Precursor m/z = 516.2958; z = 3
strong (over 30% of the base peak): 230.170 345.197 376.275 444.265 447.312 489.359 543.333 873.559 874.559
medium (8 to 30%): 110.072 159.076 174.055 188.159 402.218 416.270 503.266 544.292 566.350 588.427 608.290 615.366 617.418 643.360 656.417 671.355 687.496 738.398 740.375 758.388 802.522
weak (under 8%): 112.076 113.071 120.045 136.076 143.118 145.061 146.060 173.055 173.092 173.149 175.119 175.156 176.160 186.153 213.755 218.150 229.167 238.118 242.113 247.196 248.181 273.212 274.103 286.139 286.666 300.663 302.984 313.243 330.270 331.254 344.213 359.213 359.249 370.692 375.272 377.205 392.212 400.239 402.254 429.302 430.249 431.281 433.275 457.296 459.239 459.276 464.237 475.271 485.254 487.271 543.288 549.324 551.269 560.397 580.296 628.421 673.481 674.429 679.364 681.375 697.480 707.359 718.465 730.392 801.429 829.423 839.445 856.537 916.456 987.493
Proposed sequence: (tmt)-GDTPASATGLAK(tmt), confident
Modified residues: a TMT 6/10/11-plex tag on the N-terminus and a TMT 6/10/11-plex tag on K12
Precursor mass error: -7.3 ppm
Share of listed intensity explained: 35%
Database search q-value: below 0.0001
Protein match: MICOS complex subunit MIC60 (IMMT, A0A3Q2GV85)
Location: 133-144
Taxon: Equus caballus
Ions assigned:
- 376.28: y1
- 230.17: tag ion
- 447.31: y2
- 503.27: b3
- 671.36: b5
- 617.42: y4
- 643.36: a5
- 740.38: b6-H2O
- 758.39: b6
- 402.22: b2
- 560.40: y3
- 718.47: y5
- 987.49: b9
- 829.42: b7
- 429.30: y2-H2O
- 801.43: a7
- 475.27: a3
- 730.39: a6
- 485.25: b3-H2O
- 359.25: y1-NH3

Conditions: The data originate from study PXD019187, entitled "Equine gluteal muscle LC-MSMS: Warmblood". Derived from Equus caballus. Experimental condition: strain: Warmblood; material: gluteus medius muscle; mixed groups: myofibrillar myopathy and control horses in one TMT10 set; extract: RIPA buffer protein extract, tryptic peptides. Cleaved with trypsin. Instrument = Q Exactive HF.